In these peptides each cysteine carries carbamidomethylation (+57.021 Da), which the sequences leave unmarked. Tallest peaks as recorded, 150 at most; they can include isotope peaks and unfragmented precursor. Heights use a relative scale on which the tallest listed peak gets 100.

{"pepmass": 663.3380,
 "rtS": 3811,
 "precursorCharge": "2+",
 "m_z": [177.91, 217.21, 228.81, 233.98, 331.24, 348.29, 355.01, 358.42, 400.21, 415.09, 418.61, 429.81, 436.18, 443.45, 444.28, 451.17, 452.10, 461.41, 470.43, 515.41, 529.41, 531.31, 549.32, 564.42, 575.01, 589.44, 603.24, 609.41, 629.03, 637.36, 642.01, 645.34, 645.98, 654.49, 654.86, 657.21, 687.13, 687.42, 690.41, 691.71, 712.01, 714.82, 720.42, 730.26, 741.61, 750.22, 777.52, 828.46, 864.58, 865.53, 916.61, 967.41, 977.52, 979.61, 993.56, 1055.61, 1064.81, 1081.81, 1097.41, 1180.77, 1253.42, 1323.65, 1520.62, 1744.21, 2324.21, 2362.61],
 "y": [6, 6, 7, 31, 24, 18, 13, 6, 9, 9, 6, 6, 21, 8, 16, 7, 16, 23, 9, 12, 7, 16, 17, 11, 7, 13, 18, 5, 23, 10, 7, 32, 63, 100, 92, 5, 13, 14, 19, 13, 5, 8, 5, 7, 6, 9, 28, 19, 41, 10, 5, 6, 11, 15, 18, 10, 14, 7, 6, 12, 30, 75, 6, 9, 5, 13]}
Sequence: NFSLSSTQNTVK
Posterior probability: 99%
Modified residues: none | Formula: C56H92N16O21 | Calculated mass: 1324.6623 Da | Explained intensity: 32% | Cleavages seen: 8 of 11 | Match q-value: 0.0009 | From protein: Invasin domain-containing protein (dnl_60580, A0A975BE71) | Taxon: Desulfonema limicola | Observed mass: 1324.661 Da
Peak labels: b3-H2O at 331.24, y4-H2O at 443.45, b4-H2O or y4-NH3 at 444.28, y4 at 461.41, b5-H2O at 531.31, b5 at 549.32, y5 at 589.44, precursor-H2O++ at 654.49, y6 at 690.41, b7-NH3 at 720.42, y7 at 777.52, y8 at 864.58, b8 at 865.53, y9 at 977.52, b9 at 979.61, y10 at 1064.81

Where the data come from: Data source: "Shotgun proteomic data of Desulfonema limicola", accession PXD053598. Species of origin: Desulfonema limicola str. Jadebusen. Cell pellets lysed in urea/thiourea buffer, reduced, alkylated, trypsin in-solution digest; 1 µg peptides on nanoRSLC trap plus 25 cm C18 column, 240-min gradient, captive spray ESI positive, amaZon speed ETD ion trap, top-20 MS/MS. Experimental condition: strain: Jadebusen; material: cells; extract: whole-cell urea/thiourea lysate, tryptic in-solution digest (shotgun). Protease used: trypsin. Measurements were performed with Bruker Daltonics amaZon series as the instrument. Fragment m/z values are accurate only to about 0.5.